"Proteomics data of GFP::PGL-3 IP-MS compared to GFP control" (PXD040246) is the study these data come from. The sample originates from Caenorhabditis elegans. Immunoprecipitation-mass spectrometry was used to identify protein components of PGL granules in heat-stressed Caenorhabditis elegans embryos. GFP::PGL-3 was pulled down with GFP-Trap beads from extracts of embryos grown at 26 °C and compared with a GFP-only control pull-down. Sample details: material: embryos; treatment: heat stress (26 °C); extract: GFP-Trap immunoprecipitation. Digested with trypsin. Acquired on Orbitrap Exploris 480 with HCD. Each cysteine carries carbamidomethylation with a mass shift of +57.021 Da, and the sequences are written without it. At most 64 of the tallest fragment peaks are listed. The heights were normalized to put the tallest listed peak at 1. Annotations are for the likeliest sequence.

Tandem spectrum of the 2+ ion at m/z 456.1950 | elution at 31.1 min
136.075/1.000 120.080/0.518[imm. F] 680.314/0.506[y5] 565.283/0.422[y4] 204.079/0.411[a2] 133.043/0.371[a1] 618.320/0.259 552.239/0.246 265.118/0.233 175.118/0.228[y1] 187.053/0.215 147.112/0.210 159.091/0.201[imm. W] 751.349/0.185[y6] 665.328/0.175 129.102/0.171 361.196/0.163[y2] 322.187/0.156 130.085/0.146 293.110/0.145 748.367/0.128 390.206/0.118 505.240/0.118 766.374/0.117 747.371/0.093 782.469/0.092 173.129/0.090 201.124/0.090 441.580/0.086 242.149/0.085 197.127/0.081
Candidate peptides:
1) CADGFWR - 98%
Matched intensity: 43% | Bonds covered: 5 of 6 | Source protein: INTegrator complex Subunit homolog (ints-8, H2KML7) | Measured neutral mass: 910.375 Da